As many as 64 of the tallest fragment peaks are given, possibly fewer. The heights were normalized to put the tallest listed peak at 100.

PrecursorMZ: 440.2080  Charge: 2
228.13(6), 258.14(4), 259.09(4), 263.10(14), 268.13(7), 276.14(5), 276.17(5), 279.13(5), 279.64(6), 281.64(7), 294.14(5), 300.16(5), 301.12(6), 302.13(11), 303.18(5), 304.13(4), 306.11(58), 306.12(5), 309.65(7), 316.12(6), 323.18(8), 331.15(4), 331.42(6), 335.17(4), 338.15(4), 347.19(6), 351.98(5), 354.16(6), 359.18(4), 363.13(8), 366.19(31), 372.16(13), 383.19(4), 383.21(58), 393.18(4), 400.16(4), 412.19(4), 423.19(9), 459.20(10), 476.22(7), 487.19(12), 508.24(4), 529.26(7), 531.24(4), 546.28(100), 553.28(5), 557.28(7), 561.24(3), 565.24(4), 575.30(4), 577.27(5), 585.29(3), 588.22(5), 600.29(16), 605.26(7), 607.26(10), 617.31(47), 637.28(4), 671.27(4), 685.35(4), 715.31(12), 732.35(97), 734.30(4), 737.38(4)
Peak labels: 263.10 (b2), 366.19 (y3-17), 372.16 (int AYH), 383.21 (y3), 529.26 (y4-17), 546.28 (y4), 600.29 (y5-17), 617.31 (y5), 715.31 (y6-17), 732.35 (y6)
Match: FDAYHAR, probability 95%
Modifications: none | Formula: C40H54N12O11 | Precursor error: -2.3 ppm | Matched intensity: 53% | Bond coverage: 4 of 6 | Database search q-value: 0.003 | Source protein: Xaa-pro aminopeptidase (CCNA_01593, A0A0H3C8H0)

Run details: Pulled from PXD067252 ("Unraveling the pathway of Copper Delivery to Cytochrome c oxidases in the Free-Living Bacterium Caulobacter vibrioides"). Origin (species): Caulobacter vibrioides NA1000. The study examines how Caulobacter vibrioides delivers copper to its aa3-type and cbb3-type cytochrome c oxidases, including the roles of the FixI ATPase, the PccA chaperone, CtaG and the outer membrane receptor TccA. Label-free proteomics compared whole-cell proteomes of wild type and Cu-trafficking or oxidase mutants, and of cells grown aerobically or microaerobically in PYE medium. Conditions of this sample: strain: NA1000; material: whole cells. The peptides result from digestion with trypsin. MS used: timsTOF Pro.